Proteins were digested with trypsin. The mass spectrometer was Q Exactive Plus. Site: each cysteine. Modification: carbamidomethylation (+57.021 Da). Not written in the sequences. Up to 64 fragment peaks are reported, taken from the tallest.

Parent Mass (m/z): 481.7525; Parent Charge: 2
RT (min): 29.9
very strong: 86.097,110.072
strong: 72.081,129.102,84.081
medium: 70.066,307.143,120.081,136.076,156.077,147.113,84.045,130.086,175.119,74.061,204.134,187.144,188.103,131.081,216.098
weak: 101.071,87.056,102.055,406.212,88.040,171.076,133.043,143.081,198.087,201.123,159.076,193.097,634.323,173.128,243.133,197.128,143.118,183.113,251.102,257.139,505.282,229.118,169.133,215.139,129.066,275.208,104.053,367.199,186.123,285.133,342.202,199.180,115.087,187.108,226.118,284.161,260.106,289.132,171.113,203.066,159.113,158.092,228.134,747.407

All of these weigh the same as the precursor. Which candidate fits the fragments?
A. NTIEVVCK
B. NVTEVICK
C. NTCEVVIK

The answer is A. The number of matched b and y ions is 7 for A, 2 for B and 3 for C.

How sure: 0.99
Marked peaks: Imm-V (72.081); Imm-T (74.061); Imm-E-H2O (84.045); Imm-K-NH3 (84.081); Imm-L/I (86.097); a1 (87.056); Imm-E (102.055); y1-H2O (129.102); y1-NH3 (130.086); Imm-C(cam) (133.043); y1 (147.113); a2 (188.103); b2-H2O (198.087); b2 (216.098); y2-H2O (289.132); y2 (307.143); int(IEV) (342.202); y3 (406.212); y4 (505.282); y5 (634.323); y6 (747.407)